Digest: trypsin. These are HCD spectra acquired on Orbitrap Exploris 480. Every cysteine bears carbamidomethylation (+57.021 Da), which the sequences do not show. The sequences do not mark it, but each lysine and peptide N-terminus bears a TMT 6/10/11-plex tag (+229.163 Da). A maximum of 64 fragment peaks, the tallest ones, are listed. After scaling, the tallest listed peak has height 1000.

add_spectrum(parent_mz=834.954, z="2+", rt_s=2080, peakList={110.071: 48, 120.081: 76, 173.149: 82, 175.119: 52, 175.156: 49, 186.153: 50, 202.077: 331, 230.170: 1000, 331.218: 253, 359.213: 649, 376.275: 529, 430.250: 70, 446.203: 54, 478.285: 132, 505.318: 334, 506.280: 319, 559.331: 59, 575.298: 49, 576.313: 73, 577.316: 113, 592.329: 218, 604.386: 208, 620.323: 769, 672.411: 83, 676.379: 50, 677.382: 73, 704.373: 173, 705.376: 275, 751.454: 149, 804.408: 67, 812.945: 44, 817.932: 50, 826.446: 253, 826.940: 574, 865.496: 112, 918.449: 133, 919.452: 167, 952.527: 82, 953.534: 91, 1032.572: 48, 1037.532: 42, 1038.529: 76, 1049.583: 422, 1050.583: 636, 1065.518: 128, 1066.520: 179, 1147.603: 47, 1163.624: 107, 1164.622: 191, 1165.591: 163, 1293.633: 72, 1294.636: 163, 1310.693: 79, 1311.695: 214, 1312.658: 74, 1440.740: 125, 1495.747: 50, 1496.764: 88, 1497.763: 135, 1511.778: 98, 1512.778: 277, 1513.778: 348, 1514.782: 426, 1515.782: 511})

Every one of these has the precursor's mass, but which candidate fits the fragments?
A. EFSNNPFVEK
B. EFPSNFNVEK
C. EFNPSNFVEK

C, that is, EFNPSNFVEK.

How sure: secure
Assigned peaks:
- y1 +K, 376.28
- y2 +E, 505.32
- y3 +V, 604.39
- y4 +F, 751.45
- y5 +N, 865.50
- y6 +S, 952.53
- y7 +P, 1049.58
- y8 +N, 1163.62
- y9 +F, 1310.69
- b1 +E, 359.21
- b2 +F, 506.28
- b3 +N, 620.32
- b5 +PS, 804.41
- b6 +N, 918.45
- b7 +F, 1065.52
- b9 +VE, 1293.63
- a1, 331.22
- a2, 478.29
- a3, 592.33
- p-NH3++, 826.45
- int. FNPS, 446.20
- imm(F), 120.08
- tag ion, 230.17
- y6 M+1, 953.53